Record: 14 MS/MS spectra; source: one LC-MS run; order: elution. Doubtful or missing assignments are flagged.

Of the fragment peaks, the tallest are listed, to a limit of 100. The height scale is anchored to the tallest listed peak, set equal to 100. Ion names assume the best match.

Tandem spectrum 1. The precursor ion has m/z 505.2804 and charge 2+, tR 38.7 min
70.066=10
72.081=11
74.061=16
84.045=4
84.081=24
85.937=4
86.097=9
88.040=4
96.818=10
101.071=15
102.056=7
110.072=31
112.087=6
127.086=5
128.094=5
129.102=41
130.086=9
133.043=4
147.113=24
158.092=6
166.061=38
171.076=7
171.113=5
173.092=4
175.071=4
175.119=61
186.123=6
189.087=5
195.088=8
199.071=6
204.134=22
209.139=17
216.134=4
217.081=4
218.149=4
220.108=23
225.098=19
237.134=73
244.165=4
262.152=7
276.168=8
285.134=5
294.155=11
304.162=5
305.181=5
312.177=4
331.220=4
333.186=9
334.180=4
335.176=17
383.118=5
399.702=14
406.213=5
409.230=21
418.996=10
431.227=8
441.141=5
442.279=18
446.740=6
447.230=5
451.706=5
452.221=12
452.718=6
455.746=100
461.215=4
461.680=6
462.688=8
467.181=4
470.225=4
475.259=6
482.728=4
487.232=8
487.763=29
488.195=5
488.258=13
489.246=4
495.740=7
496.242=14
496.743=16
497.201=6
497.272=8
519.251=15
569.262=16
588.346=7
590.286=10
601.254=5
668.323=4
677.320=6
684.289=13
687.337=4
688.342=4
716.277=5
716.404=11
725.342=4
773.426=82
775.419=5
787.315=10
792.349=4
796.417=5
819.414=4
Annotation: 175.12 -> y1, 475.26 -> y3, 588.35 -> y4, 716.40 -> y5, 773.43 -> y6, 455.75 -> y7++, 237.13 -> b2, 294.16 -> b3, 158.09 -> y1-NH3, 446.74 -> y7-H2O++, 447.23 -> y7-NH3++, 209.14 -> a2, 72.08 -> V immonium, 84.05 -> Q-NH3 immonium, 86.10 -> L/I immonium, 88.04 -> D immonium, 101.07 -> Q immonium, 110.07 -> H immonium, 112.09 -> R-NH3 immonium
Candidates, best first:
- VHGQIK[+57.0215]DR 50%
- VHGQIKD[+57.0215]R 20%
Localization is not certain.

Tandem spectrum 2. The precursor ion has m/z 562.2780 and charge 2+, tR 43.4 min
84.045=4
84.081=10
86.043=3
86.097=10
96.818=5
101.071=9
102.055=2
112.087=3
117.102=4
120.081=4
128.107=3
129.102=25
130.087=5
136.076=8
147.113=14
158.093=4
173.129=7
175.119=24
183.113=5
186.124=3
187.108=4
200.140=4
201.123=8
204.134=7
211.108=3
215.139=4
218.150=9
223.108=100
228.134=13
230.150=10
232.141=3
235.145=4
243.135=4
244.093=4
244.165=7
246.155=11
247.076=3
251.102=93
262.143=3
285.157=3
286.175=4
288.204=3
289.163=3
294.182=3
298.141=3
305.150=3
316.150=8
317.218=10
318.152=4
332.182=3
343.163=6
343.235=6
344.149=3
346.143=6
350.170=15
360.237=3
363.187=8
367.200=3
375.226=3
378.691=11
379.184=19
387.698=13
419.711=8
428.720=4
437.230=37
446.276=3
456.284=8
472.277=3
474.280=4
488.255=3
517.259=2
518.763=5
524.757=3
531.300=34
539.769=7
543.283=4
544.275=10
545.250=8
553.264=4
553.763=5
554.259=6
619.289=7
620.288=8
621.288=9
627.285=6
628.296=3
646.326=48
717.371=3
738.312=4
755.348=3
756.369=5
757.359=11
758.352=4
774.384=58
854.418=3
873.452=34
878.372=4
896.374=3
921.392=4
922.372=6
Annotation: 175.12 -> y1, 360.24 -> y2, 474.28 -> y3, 531.30 -> y4, 646.33 -> y5, 774.38 -> y6, 387.70 -> y6++, 873.45 -> y7, 437.23 -> y7++, 518.76 -> y8++, 251.10 -> b2, 350.17 -> b3, 158.09 -> y1-NH3, 756.37 -> y6-H2O, 757.36 -> y6-NH3, 378.69 -> y6-H2O++, 379.18 -> y6-NH3++, 428.72 -> y7-NH3++, 223.11 -> a2, 553.76 -> p-NH3++, 200.14 -> internal VQ-CO, 228.13 -> internal VQ, 244.09 -> internal QD, 343.16 -> internal VQD, 84.05 -> Q-NH3 immonium, 101.07 -> Q immonium, 112.09 -> R-NH3 immonium, 136.08 -> Y immonium
Candidates, best first:
- SYVQDGNK[+57.0215]R 75%

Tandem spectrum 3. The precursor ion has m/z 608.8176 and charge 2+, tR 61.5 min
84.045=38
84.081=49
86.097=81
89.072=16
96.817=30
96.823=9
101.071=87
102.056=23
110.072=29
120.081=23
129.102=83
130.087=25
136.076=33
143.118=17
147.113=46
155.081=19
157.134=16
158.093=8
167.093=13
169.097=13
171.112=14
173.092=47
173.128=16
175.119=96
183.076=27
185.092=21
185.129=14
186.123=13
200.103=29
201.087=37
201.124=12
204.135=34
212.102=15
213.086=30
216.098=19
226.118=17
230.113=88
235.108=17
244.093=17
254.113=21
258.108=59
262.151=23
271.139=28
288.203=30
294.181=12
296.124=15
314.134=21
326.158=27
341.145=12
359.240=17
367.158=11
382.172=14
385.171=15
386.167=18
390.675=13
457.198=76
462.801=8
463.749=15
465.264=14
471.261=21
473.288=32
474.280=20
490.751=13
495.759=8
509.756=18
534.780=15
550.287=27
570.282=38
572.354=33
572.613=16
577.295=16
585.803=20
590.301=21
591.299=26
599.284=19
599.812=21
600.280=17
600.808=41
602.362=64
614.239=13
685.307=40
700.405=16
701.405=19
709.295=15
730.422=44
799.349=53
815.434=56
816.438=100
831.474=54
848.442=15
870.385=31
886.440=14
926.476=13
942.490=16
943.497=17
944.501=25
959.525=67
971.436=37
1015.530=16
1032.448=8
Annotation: 175.12 -> y1, 262.15 -> y2, 602.36 -> y6, 730.42 -> y7, 831.47 -> y8, 959.53 -> y9, 258.11 -> b2, 386.17 -> b3, 158.09 -> y1-NH3, 471.26 -> y9-H2O++, 101.07 -> a1, 230.11 -> a2, 599.81 -> p-H2O++, 84.05 -> E-H2O immonium, 86.10 -> L/I immonium, 102.06 -> E immonium
Candidates, best first:
- [+57.0215]-AEQTQGGLISR 60%
- AE[+57.0215]QTQGGLISR 10%
Localization is not certain.

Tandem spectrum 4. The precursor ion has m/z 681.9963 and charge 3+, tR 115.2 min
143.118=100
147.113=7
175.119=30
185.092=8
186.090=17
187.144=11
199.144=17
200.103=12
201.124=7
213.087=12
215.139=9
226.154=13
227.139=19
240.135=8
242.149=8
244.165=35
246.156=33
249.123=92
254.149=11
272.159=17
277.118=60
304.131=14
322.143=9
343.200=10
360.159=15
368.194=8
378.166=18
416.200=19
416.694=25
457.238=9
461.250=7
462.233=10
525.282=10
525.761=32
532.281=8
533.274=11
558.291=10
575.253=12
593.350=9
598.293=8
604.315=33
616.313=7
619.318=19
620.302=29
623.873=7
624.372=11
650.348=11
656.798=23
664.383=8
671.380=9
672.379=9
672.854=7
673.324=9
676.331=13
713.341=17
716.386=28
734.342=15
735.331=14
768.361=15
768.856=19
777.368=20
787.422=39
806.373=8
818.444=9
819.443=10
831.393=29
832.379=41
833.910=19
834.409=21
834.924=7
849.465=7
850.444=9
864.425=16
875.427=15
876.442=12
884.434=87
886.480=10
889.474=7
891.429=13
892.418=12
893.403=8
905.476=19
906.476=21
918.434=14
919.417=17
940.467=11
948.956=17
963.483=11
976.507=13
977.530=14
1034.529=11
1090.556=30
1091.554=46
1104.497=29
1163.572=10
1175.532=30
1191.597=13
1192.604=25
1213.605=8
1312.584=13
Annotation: 175.12 -> y1, 246.16 -> y2, 462.23 -> y4, 533.27 -> y5, 620.30 -> y6, 735.33 -> y7, 832.38 -> y8, 416.69 -> y8++, 919.42 -> y9, 1104.50 -> y11, 1175.53 -> y12, 1312.58 -> y13, 656.80 -> y13++, 713.34 -> y14++, 777.37 -> y15++, 833.91 -> y16++, 884.43 -> y17++, 948.96 -> y18++, 277.12 -> b2, 378.17 -> b3, 619.32 -> b5, 768.36 -> y15-H2O++, 768.86 -> y15-NH3++, 875.43 -> y17-H2O++, 360.16 -> b3-H2O, 598.29 -> b11-NH3++, 249.12 -> a2, 185.09 -> internal SP, 187.14 -> internal TL-CO, 213.09 -> internal PD, 215.14 -> internal TL, 242.15 -> internal LQ, 343.20 -> internal TLQ, 834.41 -> y16++ isotope
Candidates, best first:
- FETLQLHAGQSPDSATN[+0.9840]AR 85%
- FETLQLHAGQ[+0.9840]SPDSATNAR 10%
Localization is not certain.
Monoisotopic mass: 2042.9657 Da
Precursor mass error: +0.6 ppm
Residues the ladder does not order: G9-Q10, T16-N17

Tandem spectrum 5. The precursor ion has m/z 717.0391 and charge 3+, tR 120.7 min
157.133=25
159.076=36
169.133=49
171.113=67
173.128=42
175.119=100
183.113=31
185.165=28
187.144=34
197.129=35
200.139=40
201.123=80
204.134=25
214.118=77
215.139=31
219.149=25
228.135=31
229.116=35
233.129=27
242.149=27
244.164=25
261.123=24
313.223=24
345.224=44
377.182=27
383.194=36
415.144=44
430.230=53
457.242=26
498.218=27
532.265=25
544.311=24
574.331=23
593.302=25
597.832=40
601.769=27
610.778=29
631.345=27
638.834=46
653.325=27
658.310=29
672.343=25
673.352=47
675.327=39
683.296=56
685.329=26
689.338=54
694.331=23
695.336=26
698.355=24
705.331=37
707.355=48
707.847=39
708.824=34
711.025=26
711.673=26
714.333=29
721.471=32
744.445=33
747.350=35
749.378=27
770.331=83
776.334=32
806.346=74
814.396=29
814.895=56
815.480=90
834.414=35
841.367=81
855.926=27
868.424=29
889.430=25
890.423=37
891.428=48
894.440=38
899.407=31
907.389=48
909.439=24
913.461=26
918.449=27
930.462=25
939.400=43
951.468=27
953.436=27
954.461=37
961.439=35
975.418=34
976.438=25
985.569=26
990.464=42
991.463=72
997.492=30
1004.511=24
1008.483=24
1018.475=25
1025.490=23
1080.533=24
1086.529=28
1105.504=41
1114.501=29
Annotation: 175.12 -> y1, 631.35 -> y5, 744.45 -> y6, 815.48 -> y7, 985.57 -> y9, 749.38 -> y13++, 868.42 -> y15++, 610.78 -> b11++, 672.34 -> y12-NH3++, 601.77 -> b11-H2O++, 658.31 -> b12-H2O++, 694.33 -> b13-NH3++, 814.40 -> b15-H2O++, 814.90 -> b15-NH3++, 215.14 -> a2, 711.03 -> p-NH3+++
Candidates, best first:
- ELGIHTHNNM[+15.9949]GIALQNTLR picked at isotope +1 70%
- ELGIHTH[+15.9949]NNMGIALQNTLR picked at isotope +1 5%
Localization is not certain.

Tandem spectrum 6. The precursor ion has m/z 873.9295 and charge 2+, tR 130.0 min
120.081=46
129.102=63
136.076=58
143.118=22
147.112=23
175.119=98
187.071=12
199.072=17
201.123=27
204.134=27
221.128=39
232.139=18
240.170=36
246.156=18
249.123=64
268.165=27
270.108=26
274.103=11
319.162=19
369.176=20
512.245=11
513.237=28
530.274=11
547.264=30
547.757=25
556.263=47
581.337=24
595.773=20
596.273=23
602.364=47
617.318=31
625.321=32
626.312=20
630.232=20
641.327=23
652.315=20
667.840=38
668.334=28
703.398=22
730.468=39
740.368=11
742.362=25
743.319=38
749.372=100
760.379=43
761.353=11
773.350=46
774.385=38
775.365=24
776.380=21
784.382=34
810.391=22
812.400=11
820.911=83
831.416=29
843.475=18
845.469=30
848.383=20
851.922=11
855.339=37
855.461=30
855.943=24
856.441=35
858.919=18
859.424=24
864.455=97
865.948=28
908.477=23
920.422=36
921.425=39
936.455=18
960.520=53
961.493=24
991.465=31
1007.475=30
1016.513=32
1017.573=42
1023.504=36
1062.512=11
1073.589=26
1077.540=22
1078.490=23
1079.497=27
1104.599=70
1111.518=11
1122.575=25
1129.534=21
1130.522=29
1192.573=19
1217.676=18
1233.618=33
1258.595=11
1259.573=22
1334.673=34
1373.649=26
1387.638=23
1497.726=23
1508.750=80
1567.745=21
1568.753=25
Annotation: 175.12 -> y1, 246.16 -> y2, 602.36 -> y6, 730.47 -> y7, 845.47 -> y8, 960.52 -> y9, 1073.59 -> y10, 1233.62 -> y11, 617.32 -> y11++, 1334.67 -> y12, 667.84 -> y12++, 1497.73 -> y13, 749.37 -> y13++, 249.12 -> b2, 513.24 -> b4, 1387.64 -> b12, 740.37 -> y13-H2O++, 221.13 -> a2, 120.08 -> F immonium, 136.08 -> Y immonium
Candidates, best first:
- TFYTC[+57.0215]LDDKGSVIAR picked at isotope +1 99%
Monoisotopic mass: 1744.8454 Da
Residues the ladder does not order: T1-F2, G10-V12

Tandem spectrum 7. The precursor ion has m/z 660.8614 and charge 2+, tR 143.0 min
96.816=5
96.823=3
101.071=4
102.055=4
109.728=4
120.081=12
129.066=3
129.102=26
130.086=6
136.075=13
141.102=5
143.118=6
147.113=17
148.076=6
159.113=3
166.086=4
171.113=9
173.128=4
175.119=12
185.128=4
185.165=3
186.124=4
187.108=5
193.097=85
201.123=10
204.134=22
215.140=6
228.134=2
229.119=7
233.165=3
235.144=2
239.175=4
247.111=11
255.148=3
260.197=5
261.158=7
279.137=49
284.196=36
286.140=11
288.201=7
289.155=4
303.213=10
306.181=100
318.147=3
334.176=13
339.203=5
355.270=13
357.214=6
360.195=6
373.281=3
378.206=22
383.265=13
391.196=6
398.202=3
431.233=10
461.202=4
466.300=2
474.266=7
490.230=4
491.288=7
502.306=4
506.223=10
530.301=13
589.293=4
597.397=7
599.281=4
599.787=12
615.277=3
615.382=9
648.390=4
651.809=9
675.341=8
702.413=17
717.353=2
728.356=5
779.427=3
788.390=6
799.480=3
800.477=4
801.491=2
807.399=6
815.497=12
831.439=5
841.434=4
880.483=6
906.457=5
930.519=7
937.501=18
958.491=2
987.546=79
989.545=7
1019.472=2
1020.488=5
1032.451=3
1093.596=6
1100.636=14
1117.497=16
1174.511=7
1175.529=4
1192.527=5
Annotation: 147.11 -> y1, 260.20 -> y2, 373.28 -> y3, 615.38 -> y6, 702.41 -> y7, 815.50 -> y8, 930.52 -> y9, 987.55 -> y10, 1100.64 -> y11, 334.18 -> b2, 391.20 -> b3, 506.22 -> b4, 129.10 -> y1-H2O, 130.09 -> y1-NH3, 355.27 -> y3-H2O, 193.10 -> a1, 306.18 -> a2, 286.14 -> internal LGD, 101.07 -> Q immonium, 136.08 -> Y immonium
Candidates, best first:
- [+57.0215]-YLGDLSGGQILK 85%
Monoisotopic mass: 1319.7085 Da
Precursor mass error: -0.2 ppm
Residues the ladder does not order: G7-Q9

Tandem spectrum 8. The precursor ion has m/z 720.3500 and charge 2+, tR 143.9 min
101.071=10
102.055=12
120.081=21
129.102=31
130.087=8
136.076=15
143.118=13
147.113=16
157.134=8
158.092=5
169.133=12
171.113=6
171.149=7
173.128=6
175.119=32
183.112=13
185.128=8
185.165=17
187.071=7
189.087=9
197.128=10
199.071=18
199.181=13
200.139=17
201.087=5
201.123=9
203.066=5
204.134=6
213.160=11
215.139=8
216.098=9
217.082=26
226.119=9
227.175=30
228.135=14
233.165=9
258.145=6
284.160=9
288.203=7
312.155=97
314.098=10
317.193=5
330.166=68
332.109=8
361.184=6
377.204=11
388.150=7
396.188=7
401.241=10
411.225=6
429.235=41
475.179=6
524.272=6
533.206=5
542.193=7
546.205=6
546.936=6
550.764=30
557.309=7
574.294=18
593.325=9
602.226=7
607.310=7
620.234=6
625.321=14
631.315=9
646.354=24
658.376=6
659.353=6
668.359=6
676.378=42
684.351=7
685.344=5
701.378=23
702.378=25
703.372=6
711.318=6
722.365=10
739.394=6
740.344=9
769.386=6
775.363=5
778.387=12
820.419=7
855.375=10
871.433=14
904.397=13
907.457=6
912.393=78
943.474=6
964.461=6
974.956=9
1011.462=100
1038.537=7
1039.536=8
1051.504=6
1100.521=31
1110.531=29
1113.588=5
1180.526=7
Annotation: 147.11 -> y1, 377.20 -> y3, 524.27 -> y4, 625.32 -> y5, 740.34 -> y6, 855.38 -> y7, 912.39 -> y8, 1011.46 -> y9, 1110.53 -> y10, 217.08 -> b2, 330.17 -> b3, 429.24 -> b4, 129.10 -> y1-H2O, 130.09 -> y1-NH3, 258.15 -> y2-H2O, 607.31 -> y5-H2O, 199.07 -> b2-H2O, 312.16 -> b3-H2O, 411.23 -> b4-H2O, 189.09 -> a2, 401.24 -> a4, 185.17 -> internal LV-CO, 197.13 -> internal TL-H2O, 213.16 -> internal LV, 215.14 -> internal TL, 314.10 -> internal DDT-H2O, 332.11 -> internal DDT, 120.08 -> F immonium
Candidates, best first:
- DTLVVGDDTFTT[+27.9949]K 75%
- DTLVVGDDTFT[+27.9949]TK 15%
Localization is not certain.

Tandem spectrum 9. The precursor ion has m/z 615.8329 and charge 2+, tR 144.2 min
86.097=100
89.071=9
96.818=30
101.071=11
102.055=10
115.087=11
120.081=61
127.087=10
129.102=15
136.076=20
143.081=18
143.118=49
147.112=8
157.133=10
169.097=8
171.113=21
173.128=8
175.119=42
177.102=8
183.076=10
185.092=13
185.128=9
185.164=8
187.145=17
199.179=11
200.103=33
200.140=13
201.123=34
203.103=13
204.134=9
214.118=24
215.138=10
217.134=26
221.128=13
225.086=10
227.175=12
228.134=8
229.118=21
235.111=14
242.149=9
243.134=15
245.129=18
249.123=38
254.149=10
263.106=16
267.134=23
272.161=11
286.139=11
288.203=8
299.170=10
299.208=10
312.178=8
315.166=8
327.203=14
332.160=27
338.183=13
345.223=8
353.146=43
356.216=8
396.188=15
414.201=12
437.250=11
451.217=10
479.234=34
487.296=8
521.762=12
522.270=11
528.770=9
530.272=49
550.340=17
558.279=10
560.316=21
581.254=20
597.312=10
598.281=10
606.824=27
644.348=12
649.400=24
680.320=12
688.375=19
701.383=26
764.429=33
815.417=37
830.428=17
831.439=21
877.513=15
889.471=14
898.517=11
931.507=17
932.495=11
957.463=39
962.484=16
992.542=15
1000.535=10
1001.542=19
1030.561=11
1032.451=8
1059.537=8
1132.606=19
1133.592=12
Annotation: 175.12 -> y1, 288.20 -> y2, 345.22 -> y3, 487.30 -> y5, 701.38 -> y7, 830.43 -> y8, 1000.54 -> y10, 229.12 -> b2, 286.14 -> b3, 201.12 -> a2, 86.10 -> L/I immonium, 102.06 -> E immonium, 831.44 -> y8 isotope, 1001.54 -> y10 isotope
Candidates, best first:
- VEGIEDVAAGLR picked at isotope +2 90%
Monoisotopic mass: 1227.6459 Da
Residues the ladder does not order: V1-E2, D6-V7

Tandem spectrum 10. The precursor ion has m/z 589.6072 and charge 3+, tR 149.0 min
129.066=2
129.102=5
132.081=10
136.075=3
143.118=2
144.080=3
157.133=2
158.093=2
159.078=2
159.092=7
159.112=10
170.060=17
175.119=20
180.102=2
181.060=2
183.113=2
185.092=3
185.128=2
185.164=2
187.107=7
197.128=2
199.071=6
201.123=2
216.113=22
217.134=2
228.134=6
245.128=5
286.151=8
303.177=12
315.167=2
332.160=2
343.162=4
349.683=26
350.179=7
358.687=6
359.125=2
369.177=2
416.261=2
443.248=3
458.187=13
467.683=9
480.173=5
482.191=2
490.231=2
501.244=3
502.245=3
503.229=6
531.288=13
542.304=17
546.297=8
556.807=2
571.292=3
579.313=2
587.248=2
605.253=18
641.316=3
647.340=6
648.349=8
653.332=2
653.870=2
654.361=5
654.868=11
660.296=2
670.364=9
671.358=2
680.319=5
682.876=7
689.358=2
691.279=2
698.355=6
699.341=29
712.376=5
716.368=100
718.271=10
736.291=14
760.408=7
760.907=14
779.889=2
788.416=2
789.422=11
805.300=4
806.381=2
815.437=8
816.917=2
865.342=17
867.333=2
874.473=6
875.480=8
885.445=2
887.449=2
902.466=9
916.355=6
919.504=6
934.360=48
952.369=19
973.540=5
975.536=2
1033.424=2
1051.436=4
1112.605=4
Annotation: 175.12 -> y1, 303.18 -> y2, 416.26 -> y3, 531.29 -> y4, 716.37 -> y6, 358.69 -> y6++, 815.44 -> y7, 902.47 -> y8, 245.13 -> b2, 332.16 -> b3, 490.23 -> b5, 605.25 -> b6, 736.29 -> b7, 865.34 -> b8, 952.37 -> b9, 1051.44 -> b10, 158.09 -> y1-NH3, 286.15 -> y2-NH3, 698.36 -> y6-H2O, 699.34 -> y6-NH3, 349.68 -> y6-H2O++, 885.45 -> y8-NH3, 587.25 -> b6-H2O, 934.36 -> b9-H2O, 1033.42 -> b10-H2O, 217.13 -> a2, 159.08 -> internal SA, 159.11 -> internal SV-CO, 185.09 -> internal PS, 187.11 -> internal SV, 228.13 -> internal VQ, 315.17 -> internal SVQ, 343.16 -> internal PSAS, 458.19 -> internal PSASD
Candidates, best first:
- FPSASDMESVQGS[+27.9949]IQR 90%
Monoisotopic mass: 1765.7941 Da
Precursor mass error: +3.2 ppm
Residues the ladder does not order: F1-P2, A4-S5, Q11-G12

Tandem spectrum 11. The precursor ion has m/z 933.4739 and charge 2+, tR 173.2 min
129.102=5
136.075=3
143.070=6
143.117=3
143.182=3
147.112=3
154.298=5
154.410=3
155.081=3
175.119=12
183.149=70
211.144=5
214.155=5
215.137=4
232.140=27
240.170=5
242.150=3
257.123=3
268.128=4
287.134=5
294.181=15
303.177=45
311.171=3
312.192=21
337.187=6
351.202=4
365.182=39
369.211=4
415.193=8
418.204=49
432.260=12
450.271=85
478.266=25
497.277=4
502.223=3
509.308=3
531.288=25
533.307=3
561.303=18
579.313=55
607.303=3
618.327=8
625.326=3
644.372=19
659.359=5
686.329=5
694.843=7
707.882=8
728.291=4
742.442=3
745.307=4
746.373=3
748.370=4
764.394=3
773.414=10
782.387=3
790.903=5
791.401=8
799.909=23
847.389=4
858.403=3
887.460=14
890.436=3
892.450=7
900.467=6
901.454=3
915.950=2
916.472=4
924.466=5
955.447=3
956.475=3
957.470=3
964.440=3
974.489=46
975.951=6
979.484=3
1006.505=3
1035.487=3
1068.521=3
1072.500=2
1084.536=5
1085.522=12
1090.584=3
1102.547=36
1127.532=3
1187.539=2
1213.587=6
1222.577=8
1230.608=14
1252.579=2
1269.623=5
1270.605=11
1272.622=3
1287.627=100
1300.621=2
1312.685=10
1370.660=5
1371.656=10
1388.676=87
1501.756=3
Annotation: 175.12 -> y1, 232.14 -> y2, 303.18 -> y3, 418.20 -> y4, 531.29 -> y5, 644.37 -> y6, 773.41 -> y7, 887.46 -> y8, 974.49 -> y9, 1102.55 -> y10, 1230.61 -> y11, 1287.63 -> y12, 1388.68 -> y13, 694.84 -> y13++, 1501.76 -> y14, 799.91 -> y15++, 268.13 -> b3, 365.18 -> b4, 478.27 -> b5, 579.31 -> b6, 764.39 -> b8, 892.45 -> b9, 979.48 -> b10, 1222.58 -> b12, 956.48 -> y9-H2O, 957.47 -> y9-NH3, 1084.54 -> y10-H2O, 1085.52 -> y10-NH3, 1213.59 -> y11-NH3, 1269.62 -> y12-H2O, 1270.61 -> y12-NH3, 1370.66 -> y13-H2O, 1371.66 -> y13-NH3, 686.33 -> y13-NH3++, 790.90 -> y15-H2O++, 791.40 -> y15-NH3++, 561.30 -> b6-H2O, 618.33 -> b7-H2O, 337.19 -> a4, 450.27 -> a5, 924.47 -> p-H2O++, 155.08 -> internal GP, 183.15 -> internal PI-CO, 211.14 -> internal PI, 215.14 -> internal IT, 257.12 -> internal QQ, 287.13 -> internal TGQ, 294.18 -> internal PIT-H2O, 312.19 -> internal PIT, 369.21 -> internal GPIT, 415.19 -> internal TGQQ, 625.33 -> internal PITGQQ
Candidates, best first:
- LN[-17.0265]GPITGQQSNELLDAGR 70%

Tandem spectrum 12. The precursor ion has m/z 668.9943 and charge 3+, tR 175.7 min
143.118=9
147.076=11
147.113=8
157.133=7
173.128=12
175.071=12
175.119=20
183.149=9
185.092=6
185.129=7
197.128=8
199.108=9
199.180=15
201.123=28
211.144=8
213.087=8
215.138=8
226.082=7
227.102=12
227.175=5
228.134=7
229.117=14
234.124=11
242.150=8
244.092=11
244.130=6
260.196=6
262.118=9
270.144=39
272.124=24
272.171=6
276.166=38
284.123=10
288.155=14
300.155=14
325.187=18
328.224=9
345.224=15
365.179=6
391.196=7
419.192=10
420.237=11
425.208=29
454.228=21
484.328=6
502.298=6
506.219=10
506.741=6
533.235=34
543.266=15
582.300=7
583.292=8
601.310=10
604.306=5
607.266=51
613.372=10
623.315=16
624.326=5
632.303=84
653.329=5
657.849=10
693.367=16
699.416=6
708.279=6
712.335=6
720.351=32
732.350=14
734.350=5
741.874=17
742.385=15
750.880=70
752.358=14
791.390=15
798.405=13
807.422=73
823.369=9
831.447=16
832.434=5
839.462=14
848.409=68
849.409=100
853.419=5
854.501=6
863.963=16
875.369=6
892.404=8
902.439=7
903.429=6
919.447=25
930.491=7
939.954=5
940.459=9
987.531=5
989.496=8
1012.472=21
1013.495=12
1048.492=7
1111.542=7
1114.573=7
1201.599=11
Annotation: 175.12 -> y1, 345.22 -> y3, 623.32 -> y5, 752.36 -> y6, 849.41 -> y7, 425.21 -> y7++, 1012.47 -> y8, 506.74 -> y8++, 1111.54 -> y9, 262.12 -> b2, 708.28 -> b6, 892.40 -> b8, 734.35 -> y6-H2O, 234.12 -> a2
Candidates, best first:
- NFSTEEIAVYPEYDGLR picked at isotope +2 90%
Monoisotopic mass: 2001.9320 Da
Residues the ladder does not order: N1-F2, S3-E6, I7-A8, Y13-D14, G15-L16

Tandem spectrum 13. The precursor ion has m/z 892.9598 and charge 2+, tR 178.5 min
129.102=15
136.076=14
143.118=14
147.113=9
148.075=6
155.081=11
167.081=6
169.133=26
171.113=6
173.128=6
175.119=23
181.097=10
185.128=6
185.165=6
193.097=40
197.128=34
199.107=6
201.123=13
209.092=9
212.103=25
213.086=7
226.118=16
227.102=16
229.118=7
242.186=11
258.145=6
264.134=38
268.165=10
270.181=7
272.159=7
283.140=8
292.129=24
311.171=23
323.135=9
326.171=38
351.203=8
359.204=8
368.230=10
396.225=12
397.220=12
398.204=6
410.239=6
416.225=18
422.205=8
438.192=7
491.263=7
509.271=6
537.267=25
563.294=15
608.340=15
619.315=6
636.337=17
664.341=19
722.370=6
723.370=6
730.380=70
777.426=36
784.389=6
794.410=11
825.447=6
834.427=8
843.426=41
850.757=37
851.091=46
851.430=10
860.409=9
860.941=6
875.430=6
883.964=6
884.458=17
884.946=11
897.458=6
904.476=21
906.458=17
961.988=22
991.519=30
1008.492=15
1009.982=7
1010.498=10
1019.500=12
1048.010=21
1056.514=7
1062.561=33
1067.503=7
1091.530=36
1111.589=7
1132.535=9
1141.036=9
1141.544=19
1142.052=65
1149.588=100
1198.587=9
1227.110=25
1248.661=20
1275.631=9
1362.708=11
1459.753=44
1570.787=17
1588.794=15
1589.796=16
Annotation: 175.12 -> y1, 359.20 -> y3, 416.23 -> y4, 563.29 -> y5, 664.34 -> y6, 777.43 -> y7, 991.52 -> y9, 1062.56 -> y10, 1149.59 -> y11, 1248.66 -> y12, 1362.71 -> y13, 1459.75 -> y14, 730.38 -> y14++, 1588.79 -> y15, 843.43 -> y16++, 197.13 -> b2, 326.17 -> b3, 537.27 -> b5, 636.34 -> b6, 723.37 -> b7, 794.41 -> b8, 1008.49 -> b10, 875.43 -> y8-NH3, 1570.79 -> y15-H2O, 834.43 -> y16-H2O++, 169.13 -> a2, 509.27 -> a5, 608.34 -> a6, 883.96 -> p-H2O++, 884.46 -> p-NH3++, 143.12 -> internal AV-CO, 155.08 -> internal GP, 171.11 -> internal AV, 199.11 -> internal PT[+27.9949]-CO, 201.12 -> internal DL-CO, 209.09 -> internal PT[+27.9949]-H2O, 212.10 -> internal PN, 227.10 -> internal PT[+27.9949], 229.12 -> internal DL, 258.15 -> internal VSA, 311.17 -> internal PNV, 398.20 -> internal PNVS, 1589.80 -> y15 isotope
Candidates, best first:
- VPT[+27.9949]PNVSAVDLTFGPSR 90%
Monoisotopic mass: 1783.9105 Da
Precursor mass error: -3.0 ppm
Residues the ladder does not order: V9-D10, P15-S16

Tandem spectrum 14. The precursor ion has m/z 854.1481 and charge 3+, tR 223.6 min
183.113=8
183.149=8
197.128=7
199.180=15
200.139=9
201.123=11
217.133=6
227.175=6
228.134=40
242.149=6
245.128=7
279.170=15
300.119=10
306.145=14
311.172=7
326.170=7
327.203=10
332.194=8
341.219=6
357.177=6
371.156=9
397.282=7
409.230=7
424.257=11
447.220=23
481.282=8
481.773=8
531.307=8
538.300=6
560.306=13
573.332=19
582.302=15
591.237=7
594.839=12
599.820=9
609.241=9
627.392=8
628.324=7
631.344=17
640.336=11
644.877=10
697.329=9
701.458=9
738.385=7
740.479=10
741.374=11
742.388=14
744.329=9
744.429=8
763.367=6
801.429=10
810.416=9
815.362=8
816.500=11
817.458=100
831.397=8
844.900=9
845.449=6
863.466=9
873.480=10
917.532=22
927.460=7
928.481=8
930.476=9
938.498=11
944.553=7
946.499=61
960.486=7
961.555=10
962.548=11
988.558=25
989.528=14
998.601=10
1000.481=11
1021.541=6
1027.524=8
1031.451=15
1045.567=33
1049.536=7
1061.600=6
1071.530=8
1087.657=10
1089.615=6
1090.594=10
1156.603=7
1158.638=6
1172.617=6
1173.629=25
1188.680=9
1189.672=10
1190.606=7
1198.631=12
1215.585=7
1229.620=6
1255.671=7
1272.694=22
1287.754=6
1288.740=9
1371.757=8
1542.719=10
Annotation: 573.33 -> y5, 817.46 -> y7, 409.23 -> y7++, 946.50 -> y8, 1045.57 -> y9, 1173.63 -> y10, 1272.69 -> y11, 1371.76 -> y12, 228.13 -> b2, 424.26 -> b4, 538.30 -> b5, 961.56 -> b10, 1089.62 -> b11, 1188.68 -> b12, 1287.75 -> b13, 245.13 -> y2-NH3, 928.48 -> y8-H2O, 1156.60 -> y10-NH3, 1255.67 -> y11-NH3, 845.45 -> b9-NH3, 200.14 -> a2, 311.17 -> internal NPV, 326.17 -> internal VEP, 327.20 -> internal VQV, 357.18 -> internal QVE
Candidates, best first:
- INPVNGPLGVQVVVQVEPFPTLSR picked at isotope +1 95%
Monoisotopic mass: 2558.4221 Da
Residues the ladder does not order: I1-N2, P3-V4, G6-V10, P18-F19, P20-R24

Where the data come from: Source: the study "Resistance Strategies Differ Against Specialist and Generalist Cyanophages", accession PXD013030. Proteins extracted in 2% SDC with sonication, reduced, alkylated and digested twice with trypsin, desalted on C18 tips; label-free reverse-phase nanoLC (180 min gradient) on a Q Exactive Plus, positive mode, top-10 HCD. Sample details: organism: Synechococcus; treatment: uninfected. Digestion: trypsin. How were the ions fragmented? By HCD.